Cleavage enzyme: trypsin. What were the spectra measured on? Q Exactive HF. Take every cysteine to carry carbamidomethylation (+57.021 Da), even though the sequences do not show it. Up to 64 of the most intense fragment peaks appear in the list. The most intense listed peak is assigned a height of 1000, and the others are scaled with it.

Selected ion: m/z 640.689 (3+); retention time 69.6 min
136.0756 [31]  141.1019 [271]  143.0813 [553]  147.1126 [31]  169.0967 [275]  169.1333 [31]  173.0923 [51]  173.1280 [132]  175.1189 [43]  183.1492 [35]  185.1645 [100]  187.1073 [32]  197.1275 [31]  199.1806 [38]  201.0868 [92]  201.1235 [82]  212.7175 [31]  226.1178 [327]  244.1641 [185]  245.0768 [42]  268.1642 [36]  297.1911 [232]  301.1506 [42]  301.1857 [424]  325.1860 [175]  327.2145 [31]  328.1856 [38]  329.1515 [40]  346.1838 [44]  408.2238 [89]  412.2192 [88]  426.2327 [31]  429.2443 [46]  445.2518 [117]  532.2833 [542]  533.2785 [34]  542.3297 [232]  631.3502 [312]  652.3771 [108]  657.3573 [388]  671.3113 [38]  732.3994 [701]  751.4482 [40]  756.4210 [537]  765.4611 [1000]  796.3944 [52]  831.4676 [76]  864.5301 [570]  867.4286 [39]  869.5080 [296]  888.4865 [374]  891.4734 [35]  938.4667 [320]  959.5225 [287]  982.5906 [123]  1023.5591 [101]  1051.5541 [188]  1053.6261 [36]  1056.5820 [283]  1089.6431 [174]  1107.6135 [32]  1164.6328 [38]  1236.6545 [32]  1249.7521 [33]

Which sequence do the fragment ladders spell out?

For precursor m/z 640.689 and charge 3+: neutral mass 1919.045 Da.

y series, reading in from the C-terminus, initial value water plus a proton (19.018):
y1 147.1126: +128.0948 = K
y2 244.1641: +97.0515 = P
y3 301.1857: +57.0216 = G
y4 429.2443: +128.0586 = Q
y5 542.3297: +113.0854 = L/I
y6 657.3573: +115.0276 = D
y7 756.4210: +99.0637 = V
y8 869.5080: +113.0870 = L/I
y9 982.5906: +113.0826 = L/I
y10 1053.6261: +71.0355 = A
y12 1249.7521: +196.1260 = maybe P + V; order not shown
Subtract the last y ion from the whole peptide (MH+): 670.30 = an unassigned stretch

b series read N-terminus first; origin at a proton (1.007):
b2 143.0813: +142.0740 = perhaps A + A
b ion 671.3113: +528.2300 = an unassigned stretch
b ion 867.4286: +196.1173 = maybe P + V; order not shown
b ion 938.4667: +71.0381 = A
b ion 1051.5541: +113.0874 = L/I
b ion 1164.6328: +113.0787 = L/I

These singly charged ions give only part of the sequence: <142.0740><528.2300><196.1173>ALLVDLQGPK. Mass does not tell L from I, so L stands for either.

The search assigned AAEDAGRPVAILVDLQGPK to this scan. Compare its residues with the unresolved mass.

142.0740: AA, 142.074 by calculation
528.2300: EDAGR, 528.229 by calculation
196.1173: PV, 196.121 by calculation
Whole peptide: calculated 1919.048 Da, measured 1919.045.

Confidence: 99%
Explained peaks: 143.0813 b2; 147.1126 y1; 244.1641 y2; 268.1642 int. PVA; 301.1857 y3; 328.1856 int. LVD; 412.2192 y4-NH3; 429.2443 y4; 542.3297 y5; 657.3573 y6; 671.3113 b7; 756.4210 y7; 867.4286 b9; 869.5080 y8; 938.4667 b10; 982.5906 y9; 1023.5591 a11; 1051.5541 b11; 1053.6261 y10; 1164.6328 b12; 1249.7521 y12
Probably mixed in: IGRLPIDVPAGVTVSVNGR, charge 3, m/z 640.70; its peaks: 175.1189 y1; 327.2145 b3; 346.1838 y3; 445.2518 y4; 532.2833 y5; 631.3502 y6; 732.3994 y7; 765.4611 b7; 831.4676 y8; 864.5301 b8; 888.4865 y9; 959.5225 y10; 1056.5820 y11; 1089.6431 b11